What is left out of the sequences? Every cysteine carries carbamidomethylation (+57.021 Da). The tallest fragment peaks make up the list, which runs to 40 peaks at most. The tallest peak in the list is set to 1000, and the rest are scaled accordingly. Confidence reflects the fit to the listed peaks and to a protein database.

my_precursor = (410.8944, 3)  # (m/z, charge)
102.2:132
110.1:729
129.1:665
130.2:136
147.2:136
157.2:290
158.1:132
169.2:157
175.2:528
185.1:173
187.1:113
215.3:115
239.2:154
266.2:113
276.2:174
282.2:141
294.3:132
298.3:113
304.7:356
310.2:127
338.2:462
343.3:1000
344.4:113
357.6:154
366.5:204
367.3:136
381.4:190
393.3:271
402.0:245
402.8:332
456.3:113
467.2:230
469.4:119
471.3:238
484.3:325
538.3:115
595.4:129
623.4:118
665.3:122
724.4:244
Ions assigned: 110.1 = immonium H, 129.1 = a2+, 157.2 = b2+, 175.2 = y1+, 266.2 = a3+, 276.2 = b3-H2O+, 294.3 = b3+, 304.7 = y5++, 343.3 = y3+, 469.4 = y8++, 471.3 = y4+, 484.3 = b9-H2O++, 538.3 = y9++, 623.4 = b6+
Top candidate: GVHTLDHKPAR (99%)
PTMs: none | Elemental formula: C53H87N19O15 | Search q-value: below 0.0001 | Precursor neutral mass: 1229.661 Da | Order taken from the database: G1-V2, T4-D6, P9-A10

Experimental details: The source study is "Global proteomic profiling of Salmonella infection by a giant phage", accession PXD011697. The sample analysed here came from Salmonella phage SPN3US. Experimental condition: material: cells; medium: M9CA medium with glucose. Protease: trypsin. The experiment used Orbitrap Fusion Lumos as its mass spectrometer. MS2 resolution: low (0.5 m/z tolerance).